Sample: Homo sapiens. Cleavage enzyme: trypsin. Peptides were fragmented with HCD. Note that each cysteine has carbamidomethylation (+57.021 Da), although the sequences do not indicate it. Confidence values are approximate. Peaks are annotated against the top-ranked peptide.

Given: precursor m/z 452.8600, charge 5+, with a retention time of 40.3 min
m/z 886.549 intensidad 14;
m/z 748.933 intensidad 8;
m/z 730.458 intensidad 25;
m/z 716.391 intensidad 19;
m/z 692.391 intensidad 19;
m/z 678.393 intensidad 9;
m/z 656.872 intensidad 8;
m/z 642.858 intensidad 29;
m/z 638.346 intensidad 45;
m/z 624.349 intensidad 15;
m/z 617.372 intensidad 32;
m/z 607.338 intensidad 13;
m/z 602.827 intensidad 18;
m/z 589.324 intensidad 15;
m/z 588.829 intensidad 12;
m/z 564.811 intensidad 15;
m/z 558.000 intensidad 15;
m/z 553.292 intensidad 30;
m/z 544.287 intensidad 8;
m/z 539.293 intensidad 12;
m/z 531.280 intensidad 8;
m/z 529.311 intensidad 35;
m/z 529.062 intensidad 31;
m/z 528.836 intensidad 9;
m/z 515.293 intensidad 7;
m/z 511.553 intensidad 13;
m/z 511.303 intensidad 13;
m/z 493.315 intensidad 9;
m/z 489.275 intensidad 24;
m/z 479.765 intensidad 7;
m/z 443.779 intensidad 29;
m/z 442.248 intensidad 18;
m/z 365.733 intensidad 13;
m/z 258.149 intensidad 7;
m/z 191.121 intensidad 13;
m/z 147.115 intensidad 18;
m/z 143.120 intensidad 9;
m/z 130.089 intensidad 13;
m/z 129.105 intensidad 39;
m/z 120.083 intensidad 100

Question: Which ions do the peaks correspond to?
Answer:
F immonium: 120.083
b11++: 638.346
y1-H2O: 129.105
y5: 617.372
b9++: 553.292
y8++: 443.779
y6: 730.458
y4: 489.275
b13++: 716.391
internal AVRD: 442.248
b10++: 602.827
y1: 147.115
y15+++: 558.000
b5: 589.324
y8: 886.549
y1-NH3: 130.089
y6++: 365.733
a2: 191.121
y9++: 493.315
y10++: 528.836
b9-H2O++: 544.287
y2-H2O: 258.149

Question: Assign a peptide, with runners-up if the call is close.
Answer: FAVRDMRQTVAVGVIKNVEK
Assignment confidence: high

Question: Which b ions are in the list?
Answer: b5, b9, b10, b11 and b13.